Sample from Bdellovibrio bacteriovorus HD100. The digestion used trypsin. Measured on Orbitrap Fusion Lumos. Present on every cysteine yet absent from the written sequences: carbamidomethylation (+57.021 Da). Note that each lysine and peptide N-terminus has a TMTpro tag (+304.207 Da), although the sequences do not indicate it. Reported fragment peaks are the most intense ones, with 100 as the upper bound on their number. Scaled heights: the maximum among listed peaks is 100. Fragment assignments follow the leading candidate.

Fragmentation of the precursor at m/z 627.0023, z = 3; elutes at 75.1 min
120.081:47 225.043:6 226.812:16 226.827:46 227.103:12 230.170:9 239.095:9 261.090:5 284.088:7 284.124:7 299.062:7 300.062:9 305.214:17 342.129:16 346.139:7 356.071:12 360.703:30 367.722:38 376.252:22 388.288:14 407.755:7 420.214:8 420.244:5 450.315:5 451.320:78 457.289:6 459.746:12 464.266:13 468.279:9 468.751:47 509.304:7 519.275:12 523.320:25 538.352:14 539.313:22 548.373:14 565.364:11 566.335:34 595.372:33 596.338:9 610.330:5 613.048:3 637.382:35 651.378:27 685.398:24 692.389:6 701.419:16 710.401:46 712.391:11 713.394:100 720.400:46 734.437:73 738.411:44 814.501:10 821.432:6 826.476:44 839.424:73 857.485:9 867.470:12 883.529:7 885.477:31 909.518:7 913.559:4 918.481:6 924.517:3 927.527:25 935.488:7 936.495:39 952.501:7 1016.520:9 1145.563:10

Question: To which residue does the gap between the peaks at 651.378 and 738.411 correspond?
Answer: The interval measures 87.033 and matches serine (S), residue mass 87.032.

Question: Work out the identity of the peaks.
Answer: y1 at 451.320, y3 at 637.382, y4 at 734.437, y4²⁺ at 367.722, b1 at 376.252, b2 at 523.320, b3 at 651.378, b4 at 738.411, b5 at 885.477, b6 at 1016.520, b7 at 1145.563, b4-H2O at 720.400, b5-H2O at 867.470, a5 at 857.485, internal-PAD at 284.124, imm(F) at 120.081, whole tag at 305.214

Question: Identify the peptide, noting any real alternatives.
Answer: AFQSFMEPADK (99%)

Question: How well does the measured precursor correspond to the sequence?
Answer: Expected m/z 627.0020; deviation +0.4 ppm.